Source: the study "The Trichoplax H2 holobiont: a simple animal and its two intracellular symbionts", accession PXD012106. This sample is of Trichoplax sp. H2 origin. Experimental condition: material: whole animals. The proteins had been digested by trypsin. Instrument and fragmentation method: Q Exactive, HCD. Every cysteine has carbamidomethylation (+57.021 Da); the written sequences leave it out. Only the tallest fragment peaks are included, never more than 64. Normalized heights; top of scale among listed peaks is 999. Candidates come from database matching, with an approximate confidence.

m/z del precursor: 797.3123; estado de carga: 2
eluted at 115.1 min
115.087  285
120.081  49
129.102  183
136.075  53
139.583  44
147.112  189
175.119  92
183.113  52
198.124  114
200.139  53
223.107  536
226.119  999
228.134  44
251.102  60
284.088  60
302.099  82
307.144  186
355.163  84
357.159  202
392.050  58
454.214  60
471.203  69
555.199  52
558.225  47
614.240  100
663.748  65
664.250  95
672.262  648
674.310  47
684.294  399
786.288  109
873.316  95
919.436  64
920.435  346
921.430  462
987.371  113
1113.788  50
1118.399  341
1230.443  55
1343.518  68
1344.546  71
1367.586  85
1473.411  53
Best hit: SYPQMNSGDCFCK, probability 0.99
Formula: C65H96N18O23S3 | Error: +2.7 ppm | Bonds covered: 9 of 12 | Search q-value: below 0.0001 | Order not fixed by the main ion series: S1-Y2, P3-Q4, G8-D9
Peak annotations:
672.262	y11++
223.107	a2
1118.399	y9
357.159	internal PQM
147.112	y1
307.144	y2
129.102	y1-H2O
987.371	y8
786.288	y6
614.240	y4
873.316	y7
664.250	y11-NH3++ isotope
471.203	internal PQMN
1343.518	y11
663.748	y11-NH3++
454.214	y3
251.102	b2
136.075	immonium Y
120.081	immonium F